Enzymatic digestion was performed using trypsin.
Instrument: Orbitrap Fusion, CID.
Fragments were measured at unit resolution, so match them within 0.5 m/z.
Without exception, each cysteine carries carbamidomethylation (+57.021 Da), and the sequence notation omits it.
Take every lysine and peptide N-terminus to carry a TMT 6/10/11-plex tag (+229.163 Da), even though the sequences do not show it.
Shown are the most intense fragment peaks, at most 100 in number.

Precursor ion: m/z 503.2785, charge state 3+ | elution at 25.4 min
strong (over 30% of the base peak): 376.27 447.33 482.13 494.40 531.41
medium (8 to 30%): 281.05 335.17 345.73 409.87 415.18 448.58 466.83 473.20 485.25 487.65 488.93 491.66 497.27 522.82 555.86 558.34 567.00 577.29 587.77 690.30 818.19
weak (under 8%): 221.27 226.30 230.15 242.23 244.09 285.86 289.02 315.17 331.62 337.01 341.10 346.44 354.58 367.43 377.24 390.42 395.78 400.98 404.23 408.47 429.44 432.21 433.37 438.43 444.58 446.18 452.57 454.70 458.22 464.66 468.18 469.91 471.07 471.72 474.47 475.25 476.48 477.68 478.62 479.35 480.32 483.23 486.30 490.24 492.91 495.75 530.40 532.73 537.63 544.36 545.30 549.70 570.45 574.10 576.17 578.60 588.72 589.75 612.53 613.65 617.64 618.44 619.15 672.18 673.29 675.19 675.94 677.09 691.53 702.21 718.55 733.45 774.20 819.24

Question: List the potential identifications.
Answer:
1. AEM[+15.9949]LQNEAK - near certain, 99%

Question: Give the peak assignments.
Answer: 376.27 y1; 447.33 y2; 577.29 b3; 531.41 b7^2+; 567.00 b8^2+; 345.73 y4^2+ or b4^2+; 409.87 y5^2+ or b5^2+; 690.30 y4 or b4; 818.19 b5 or y5; 497.27 precursor-H2O^3+; 377.24 y1 M+1

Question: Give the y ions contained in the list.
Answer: y1 and y2.

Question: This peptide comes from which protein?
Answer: Laminin subunit beta-1 (LAMB1, P07942), residues 1719 to 1727.

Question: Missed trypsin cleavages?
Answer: Count: 0.

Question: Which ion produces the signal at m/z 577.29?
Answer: The peak at m/z 577.29 is b3: the first 3 residues (AEM), charge 1+.